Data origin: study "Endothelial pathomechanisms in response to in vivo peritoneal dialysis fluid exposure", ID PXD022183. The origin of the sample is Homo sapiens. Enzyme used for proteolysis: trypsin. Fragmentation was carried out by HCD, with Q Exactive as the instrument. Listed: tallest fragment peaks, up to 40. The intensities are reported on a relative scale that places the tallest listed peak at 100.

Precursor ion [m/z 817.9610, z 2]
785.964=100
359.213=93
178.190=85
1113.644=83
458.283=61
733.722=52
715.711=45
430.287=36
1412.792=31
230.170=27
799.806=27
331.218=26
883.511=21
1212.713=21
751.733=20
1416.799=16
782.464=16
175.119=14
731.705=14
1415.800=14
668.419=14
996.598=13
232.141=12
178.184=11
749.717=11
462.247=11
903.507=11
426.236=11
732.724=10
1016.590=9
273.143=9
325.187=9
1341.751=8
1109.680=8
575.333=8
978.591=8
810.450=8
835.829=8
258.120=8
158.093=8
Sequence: [+229.1629]-EVPLNTIIFM[+15.9949]GR (99%)
Monoisotopic mass: 1633.9065 Da | Explained intensity: 62% | Backbone bonds with an ion: 9 of 11 | Taxon: Homo sapiens | Neutral mass: 1633.907 Da | Order not fixed by the main ion series: P3-L4, F9-M10
Interpreted peaks:
158.093,y1-NH3
175.119,y1
230.170,intact tag
232.141,y2
325.187,int(PLN)
331.218,a1
359.213,b1
426.236,int(PLNT)
430.287,a2
458.283,b2
462.247,y4-CH4SO
575.333,y5-CH4SO
668.419,b4
782.464,b5
785.964,prec-CH4SO 2+
883.511,b6
903.507,y8-CH4SO
978.591,b7-H2O
996.598,b7
1016.590,y9-CH4SO
1109.680,b8
1113.644,y10-CH4SO
1212.713,y11-CH4SO